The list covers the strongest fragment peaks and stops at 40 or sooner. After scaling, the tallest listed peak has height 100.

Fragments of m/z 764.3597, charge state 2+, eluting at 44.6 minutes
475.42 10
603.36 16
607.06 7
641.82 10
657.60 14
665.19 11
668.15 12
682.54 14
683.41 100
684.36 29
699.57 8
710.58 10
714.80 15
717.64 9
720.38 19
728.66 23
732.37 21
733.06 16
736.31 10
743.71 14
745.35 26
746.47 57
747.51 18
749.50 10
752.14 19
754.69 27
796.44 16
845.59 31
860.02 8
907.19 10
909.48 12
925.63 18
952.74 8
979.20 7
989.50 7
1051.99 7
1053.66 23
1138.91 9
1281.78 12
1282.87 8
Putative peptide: VM(ox)DIQEIPM(ox)EYK - 99%
Molecular formula: C66H106N14O23S2; Monoisotopic mass: 1526.6997 Da; Mass error: +3.4 ppm; Share of listed intensity explained: 41%; Protein match: ABC-type multidrug transport system, ATPase and permease component (SAMN02745229_01612, A0A1M5YNG8); Protein positions: 324-335; Measured neutral mass: 1526.705 Da; Residues whose order the peaks leave open: V1-M2, D3-I4, P8-K12
Ion assignments: {"683.41": "y5", "796.44": "y6", "925.63": "y7", "1053.66": "y8", "1281.78": "y10", "475.42": "b4", "603.36": "b5", "732.37": "b6", "845.59": "b7", "684.36": "y5 isotope", "1282.87": "y10 isotope"}

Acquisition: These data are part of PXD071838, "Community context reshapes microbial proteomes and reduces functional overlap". The digestion used trypsin. Peptides were fragmented with CID. Fragments were measured at unit resolution, so match them within 0.5 m/z.